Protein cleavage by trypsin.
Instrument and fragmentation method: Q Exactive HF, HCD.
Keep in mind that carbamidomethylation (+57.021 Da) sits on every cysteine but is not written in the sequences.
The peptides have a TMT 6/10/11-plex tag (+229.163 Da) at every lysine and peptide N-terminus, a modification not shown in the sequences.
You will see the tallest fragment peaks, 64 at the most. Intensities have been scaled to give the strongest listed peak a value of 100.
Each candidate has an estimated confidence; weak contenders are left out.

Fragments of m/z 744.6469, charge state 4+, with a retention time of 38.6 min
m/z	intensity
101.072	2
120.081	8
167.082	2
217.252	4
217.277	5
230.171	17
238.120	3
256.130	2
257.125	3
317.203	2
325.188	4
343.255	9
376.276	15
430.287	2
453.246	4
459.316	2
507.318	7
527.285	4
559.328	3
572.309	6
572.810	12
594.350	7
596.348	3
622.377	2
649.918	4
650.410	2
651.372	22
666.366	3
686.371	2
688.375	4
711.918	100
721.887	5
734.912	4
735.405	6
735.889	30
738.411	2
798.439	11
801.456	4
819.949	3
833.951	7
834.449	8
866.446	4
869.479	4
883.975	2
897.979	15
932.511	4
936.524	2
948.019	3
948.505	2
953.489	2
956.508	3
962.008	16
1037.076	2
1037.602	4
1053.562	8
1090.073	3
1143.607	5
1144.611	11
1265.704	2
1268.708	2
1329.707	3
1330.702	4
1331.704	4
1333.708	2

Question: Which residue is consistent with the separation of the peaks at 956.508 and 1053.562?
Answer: A difference of 97.054 is observed; it matches proline (P), residue mass 97.053.

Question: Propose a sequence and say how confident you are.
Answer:
1. TTSFAESCKPVQQPSAFGSMK - 0.99

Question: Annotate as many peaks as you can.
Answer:
y_1: 376.28
y_2: 507.32
y_3: 594.35
y_4: 651.37
y_5: 798.44
y_6: 869.48
y_7: 956.51
y_8: 1053.56
y_8++: 527.29
b_4: 666.37
b_6: 866.45
b_9++: 735.89
b_11++: 833.95
b_12++: 897.98
b_13++: 962.01
int PSA-H2O: 238.12
int PSA: 256.13
int PVQ: 325.19
int PVQQ: 453.25
imm. Q: 101.07
imm. F: 120.08
cleaved tag: 230.17
b_11++ iso1: 834.45
Likely also present: SLEEIYM[+15.9949]K, charge 2, m/z 743.92; its peaks: b_2 430.29, b_3 559.33, y_3 686.37, b_4 688.38, b_5 801.46